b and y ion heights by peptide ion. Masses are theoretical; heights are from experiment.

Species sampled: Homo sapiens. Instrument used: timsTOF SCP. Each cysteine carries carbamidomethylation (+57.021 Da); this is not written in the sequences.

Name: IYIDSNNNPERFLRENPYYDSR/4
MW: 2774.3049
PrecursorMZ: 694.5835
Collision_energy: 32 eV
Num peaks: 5
262.151 100 y2
277.155 68 b2
505.266 58 b4
540.241 75 y4
732.349 84 b12++

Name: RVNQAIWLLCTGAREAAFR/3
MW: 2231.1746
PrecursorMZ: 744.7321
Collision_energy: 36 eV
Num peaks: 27
249.643 59 b4++
322.187 66 y2
341.703 50 b6++
370.220 7 b3
393.224 49 y3
434.743 66 b7++
464.262 50 y4
489.759 77 y9++
491.285 47 b8++
498.278 37 b4
547.827 50 b9++
569.315 60 b5
569.775 61 y10++
593.304 48 y5
678.366 59 b11++
682.399 100 b6
749.405 46 y6
775.898 48 y13++
820.442 19 y7
832.440 25 y14++
867.959 55 y15++
868.479 29 b7
877.464 45 y8
884.967 45 b15++
956.005 64 b17++
981.563 28 b8
1138.542 24 y10

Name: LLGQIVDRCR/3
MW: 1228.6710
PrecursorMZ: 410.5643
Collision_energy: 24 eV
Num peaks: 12
227.175 8 b2
246.129 14 y3++
335.150 13 y2
353.177 18 y5++
409.719 21 y6++
473.748 20 y7++
491.251 8 y3
502.259 100 y8++
558.801 32 y9++
606.278 6 y4
705.346 10 y5
818.430 7 y6

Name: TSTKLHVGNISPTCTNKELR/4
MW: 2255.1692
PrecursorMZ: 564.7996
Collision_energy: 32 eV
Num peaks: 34
266.160 26 b5++
288.203 35 y2
334.690 4 b6++
380.719 25 y6++
384.224 26 b7++
412.735 42 b8++
417.246 32 y3
418.230 15 b4
460.735 23 y7++
469.756 100 b9++
511.258 21 y8++
526.298 19 b10++
531.314 29 b5
545.341 9 y4
559.785 59 y9++
569.814 23 b11++
603.301 34 y10++
659.383 36 y5
659.843 20 y11++
668.373 51 b6
716.864 4 y12++
745.375 52 y13++
760.431 32 y6
767.441 13 b7
794.909 55 y14++
824.462 9 b8
863.439 19 y15++
919.981 27 y16++
920.462 25 y7
920.473 19 b17++
938.505 28 b9
1021.510 31 y8
1118.562 23 y9
1205.594 18 y10

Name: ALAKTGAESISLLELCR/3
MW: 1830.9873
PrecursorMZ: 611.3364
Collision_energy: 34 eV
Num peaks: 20
256.166 50 b3
335.150 47 y2
384.261 39 b4
402.226 31 y6++
415.224 51 b9++
448.234 32 y3
471.766 40 b10++
485.308 14 b5
515.282 37 b11++
542.330 14 b6
577.276 97 y4
613.367 61 b7
690.360 89 y5
742.409 26 b8
803.444 35 y6
829.441 30 b9
829.445 35 b16++
890.476 100 y7
1003.560 28 y8
1142.642 13 b12

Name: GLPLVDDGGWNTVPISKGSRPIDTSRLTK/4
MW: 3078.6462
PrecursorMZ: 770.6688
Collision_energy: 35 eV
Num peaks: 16
268.166 66 b3
361.245 41 y3
381.250 90 b4
480.318 73 b5
665.875 50 y12++
705.425 31 y6
729.923 7 y13++
767.393 69 b8
773.439 40 y14++
820.452 23 y7
829.981 37 y15++
878.507 100 y16++
928.042 47 y17++
978.565 58 y18++
1030.589 41 y9
1035.587 56 y19++

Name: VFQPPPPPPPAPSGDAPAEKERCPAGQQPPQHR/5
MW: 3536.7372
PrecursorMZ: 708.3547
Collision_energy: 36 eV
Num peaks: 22
247.144 74 b2
312.178 30 y2
317.675 58 y5++
375.203 100 b3
440.236 38 y3
472.255 48 b4
537.289 60 y4
569.308 73 b5
634.342 77 y5
666.361 54 b6
762.401 51 y6
763.414 15 b7
780.876 33 y13++
890.459 31 y7
909.445 45 y15++
944.963 36 y16++
947.481 7 y8
993.490 42 y17++
1029.008 25 y18++
1115.032 74 y20++
1158.549 45 y21++
1388.679 17 b27++